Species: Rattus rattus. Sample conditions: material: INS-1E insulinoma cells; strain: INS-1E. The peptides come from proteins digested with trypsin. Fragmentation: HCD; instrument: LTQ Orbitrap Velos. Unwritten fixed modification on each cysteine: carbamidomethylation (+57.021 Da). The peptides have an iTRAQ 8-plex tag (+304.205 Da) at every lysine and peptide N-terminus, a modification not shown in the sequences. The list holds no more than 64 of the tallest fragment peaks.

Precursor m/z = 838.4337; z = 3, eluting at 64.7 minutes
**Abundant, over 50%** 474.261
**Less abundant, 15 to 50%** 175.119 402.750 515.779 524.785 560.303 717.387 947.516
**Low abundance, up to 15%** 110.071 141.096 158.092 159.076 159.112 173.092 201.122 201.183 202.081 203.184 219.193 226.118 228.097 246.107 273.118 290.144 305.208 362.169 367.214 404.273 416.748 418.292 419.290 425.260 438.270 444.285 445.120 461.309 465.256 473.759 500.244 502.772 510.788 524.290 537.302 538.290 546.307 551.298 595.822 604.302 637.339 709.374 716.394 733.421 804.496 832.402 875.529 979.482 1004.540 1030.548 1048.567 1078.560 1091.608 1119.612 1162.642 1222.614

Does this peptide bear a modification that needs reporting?
Modifications to report: none.

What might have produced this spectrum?
RGTGGVDTAATGSVFDISNLDR, 0.99

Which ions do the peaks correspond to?
y1-NH3 (158.092); GT internal (159.076); TA internal (173.092); y1 (175.119); IS internal (201.122); SN internal (202.081); TGS-H2O internal (228.097); TGS internal (246.107); y2-NH3 (273.118); y2 (290.144); tag ion (305.208); VFD internal (362.169); b5²⁺ (367.214); b6²⁺ (416.748); b1 (461.309); b7-H2O²⁺ (465.256); b7²⁺ (474.261); y4-NH3 (500.244); b8-H2O²⁺ (515.779); b8²⁺ (524.785); b9-H2O²⁺ (551.298); b9²⁺ (560.303); b10²⁺ (595.822); y5 (604.302); b11-H2O²⁺ (637.339); b13-H2O²⁺ (709.374); b5-NH3 (716.394); y6 (717.387); b5 (733.421); y7 (832.402); b7 (947.516); y8 (979.482); b8-H2O (1030.548); b8 (1048.567); y9 (1078.560); a9 (1091.608); b9 (1119.612); y11 (1222.614)

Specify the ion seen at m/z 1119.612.
Ion b9 is the peak at m/z 1119.612: the first 9 residues (RGTGGVDTA), charge 1+.

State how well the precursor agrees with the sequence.
We calculate m/z 838.4348, so the error is -1.3 ppm.

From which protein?
Creatine kinase U-type, mitochondrial (Ckmt1, Q5BJT9, Rattus norvegicus), residues 354 to 375.